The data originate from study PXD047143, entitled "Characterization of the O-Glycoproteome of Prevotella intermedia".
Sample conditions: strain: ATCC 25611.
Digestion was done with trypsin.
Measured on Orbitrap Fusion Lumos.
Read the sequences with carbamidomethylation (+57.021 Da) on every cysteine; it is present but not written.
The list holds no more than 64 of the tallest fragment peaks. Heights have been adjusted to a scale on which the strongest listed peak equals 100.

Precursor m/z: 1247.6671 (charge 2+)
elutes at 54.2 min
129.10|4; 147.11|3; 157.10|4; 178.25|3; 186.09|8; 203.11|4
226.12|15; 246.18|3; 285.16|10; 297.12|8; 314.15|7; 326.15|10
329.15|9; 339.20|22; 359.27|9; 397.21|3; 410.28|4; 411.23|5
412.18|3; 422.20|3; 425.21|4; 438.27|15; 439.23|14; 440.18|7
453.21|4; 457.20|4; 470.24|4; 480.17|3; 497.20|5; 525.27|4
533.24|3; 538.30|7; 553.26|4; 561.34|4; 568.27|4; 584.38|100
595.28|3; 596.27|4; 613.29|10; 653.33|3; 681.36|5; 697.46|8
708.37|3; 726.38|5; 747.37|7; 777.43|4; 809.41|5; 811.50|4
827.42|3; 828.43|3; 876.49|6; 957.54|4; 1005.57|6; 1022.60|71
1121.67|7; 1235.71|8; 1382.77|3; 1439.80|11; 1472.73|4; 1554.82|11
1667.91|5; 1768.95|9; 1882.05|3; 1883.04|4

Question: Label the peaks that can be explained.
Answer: 129.10 = y1-H2O | 147.11 = y1 | 186.09 = int(QG) | 226.12 = int(PQ) | 246.18 = y2 | 314.15 = int(QGQ) | 326.15 = int(PNN) | 339.20 = int(IPQ) | 359.27 = y3 | 425.21 = int(NVPN) | 438.27 = int(PQLV) | 439.23 = int(PNNI) | 584.38 = y5 | 595.28 = b6-H2O | 596.27 = b6-NH3 | 613.29 = b6 | 697.46 = y6 | 708.37 = b7-H2O | 726.38 = b7 | 809.41 = b8-H2O | 811.50 = y7 | 827.42 = b8 | 828.43 = b8 13C | 1005.57 = y9-NH3 | 1022.60 = y9 | 1121.67 = y10 | 1235.71 = y11 | 1382.77 = y12 | 1439.80 = y13 | 1472.73 = b14 | 1554.82 = y14 | 1667.91 = y15 | 1768.95 = y16 | 1882.05 = y17

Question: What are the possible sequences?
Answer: {"GIQGQEITLDGFNVPNNIPQLVK": "very high"}

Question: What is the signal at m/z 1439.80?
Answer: At m/z 1439.80 the ion is y13, which denotes the last 13 residues (GFNVPNNIPQLVK), charge 1+.

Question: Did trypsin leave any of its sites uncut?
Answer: Missed sites: 0.